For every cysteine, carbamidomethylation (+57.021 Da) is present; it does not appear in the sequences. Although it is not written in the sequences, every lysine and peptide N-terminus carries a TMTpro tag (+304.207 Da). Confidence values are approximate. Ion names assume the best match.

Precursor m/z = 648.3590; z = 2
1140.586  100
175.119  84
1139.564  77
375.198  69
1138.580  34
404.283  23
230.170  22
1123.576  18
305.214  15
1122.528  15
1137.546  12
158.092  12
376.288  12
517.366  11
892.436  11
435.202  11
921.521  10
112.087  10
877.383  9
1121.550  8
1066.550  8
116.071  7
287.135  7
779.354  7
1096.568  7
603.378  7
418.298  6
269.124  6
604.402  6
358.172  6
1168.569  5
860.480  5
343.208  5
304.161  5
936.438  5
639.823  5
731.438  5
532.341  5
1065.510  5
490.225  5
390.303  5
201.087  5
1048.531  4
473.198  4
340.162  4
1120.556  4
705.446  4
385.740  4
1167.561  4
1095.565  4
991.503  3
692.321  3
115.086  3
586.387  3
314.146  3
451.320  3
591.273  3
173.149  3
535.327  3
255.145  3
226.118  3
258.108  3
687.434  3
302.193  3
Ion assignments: y1 at 175.119, y3 at 375.198, b1 at 404.283, intact tag at 305.214, y1-NH3 at 158.092, a1 at 376.288, b2 at 517.366, y8 at 892.436, b6 at 921.521, imm. R-NH3 at 112.087, y2-NH3 at 287.135, y7 at 779.354, b3 at 604.402, y3-NH3 at 358.172, y2 at 304.161, y4 at 490.225, y4-NH3 at 473.198, b4 at 705.446, y6 at 692.321, b3-H2O at 586.387, y5 at 591.273, b4-H2O at 687.434
Proposed peptides: {"VISTTDAER": "high"}
PTMs: only the fixed ones; Share of listed intensity explained: 41%; Bonds covered: 8 of 8; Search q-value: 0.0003; Protein's organism: Homo sapiens; Neutral mass: 1294.703 Da

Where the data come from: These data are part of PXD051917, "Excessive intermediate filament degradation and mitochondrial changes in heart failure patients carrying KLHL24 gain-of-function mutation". The sample material stems from Homo sapiens. Digestion protease: trypsin. Measured on Orbitrap Exploris 480 (HCD).